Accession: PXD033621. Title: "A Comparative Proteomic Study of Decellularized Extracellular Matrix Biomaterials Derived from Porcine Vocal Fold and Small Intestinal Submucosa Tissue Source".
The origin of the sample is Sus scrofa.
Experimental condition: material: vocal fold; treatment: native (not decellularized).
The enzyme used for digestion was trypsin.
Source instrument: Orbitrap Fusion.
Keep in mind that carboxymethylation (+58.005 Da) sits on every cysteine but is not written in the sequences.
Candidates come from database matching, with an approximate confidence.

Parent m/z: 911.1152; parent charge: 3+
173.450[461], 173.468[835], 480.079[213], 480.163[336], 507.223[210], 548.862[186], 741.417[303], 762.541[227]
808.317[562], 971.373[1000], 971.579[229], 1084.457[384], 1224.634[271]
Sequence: LALQPAFPEGSLFYLLYGDECAQK
Assignment confidence: 0.60
Measured neutral mass: 2730.324 Da
Annotated peaks:
173.450[461] = ?, 173.468[835] = ?, 480.079[213] = ?, 480.163[336] = ?, 507.223[210] = y4+, 548.862[186] = ?, 741.417[303] = b7+, 762.541[227] = ?
808.317[562] = y7+, 971.373[1000] = y8+, 971.579[229] = ?, 1084.457[384] = y9+, 1224.634[271] = ?